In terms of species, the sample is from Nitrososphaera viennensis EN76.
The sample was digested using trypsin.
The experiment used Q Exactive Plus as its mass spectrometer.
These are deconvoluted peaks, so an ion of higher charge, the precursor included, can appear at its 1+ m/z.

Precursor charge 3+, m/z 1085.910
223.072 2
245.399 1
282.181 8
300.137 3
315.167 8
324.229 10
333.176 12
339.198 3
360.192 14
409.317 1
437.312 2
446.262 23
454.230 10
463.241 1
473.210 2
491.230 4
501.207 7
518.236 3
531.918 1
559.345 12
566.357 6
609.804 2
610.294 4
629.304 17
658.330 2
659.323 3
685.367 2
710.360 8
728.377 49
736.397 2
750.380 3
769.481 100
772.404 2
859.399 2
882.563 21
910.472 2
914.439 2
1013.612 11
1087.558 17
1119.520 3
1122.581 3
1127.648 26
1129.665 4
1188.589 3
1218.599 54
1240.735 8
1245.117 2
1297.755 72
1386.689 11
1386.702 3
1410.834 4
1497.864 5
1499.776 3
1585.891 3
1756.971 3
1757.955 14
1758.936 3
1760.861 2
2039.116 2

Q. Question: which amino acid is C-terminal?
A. Lysine [K].

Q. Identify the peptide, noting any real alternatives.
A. AYEHKVPVYMPAIGDSSIGLNMLPLLLEGK
Probability correct: 99%
Other possibilities: none in contention

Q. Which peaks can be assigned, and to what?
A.
y7	769.48
y12	1297.76
b10	1218.60
b6	728.38
y10	1127.65
y4	446.26
y8	882.56
b9	1087.56
b5	629.30
int PVY	360.19
y3	333.18
y5	559.35
y9	1013.61
b12	1386.69
int LPL	324.23
int PAIGD	454.23
y3-H2O	315.17
b6-H2O	710.36
int PAI	282.18
y11	1240.74
b4	501.21
int PLLLE	566.36
y14	1497.86
int PVYM	491.23
y13	1410.83
y17	1756.97
b13 2+	750.38
int MPA	300.14
int PVYMPA	659.32
b13	1499.78
b10 2+	609.80
int LPLL	437.31
b11 2+	658.33
b17-H2O 2+	914.44

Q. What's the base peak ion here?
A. At m/z 769.481: y7, corresponding to the last 7 residues (PLLLEGK), charge 1+.

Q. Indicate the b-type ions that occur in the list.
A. b4, b5, b6, b9, b10, b11, b12 and b13.

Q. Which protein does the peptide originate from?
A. Deoxyhypusine synthase (dys1, A0A060HMS3), residues 258 to 287.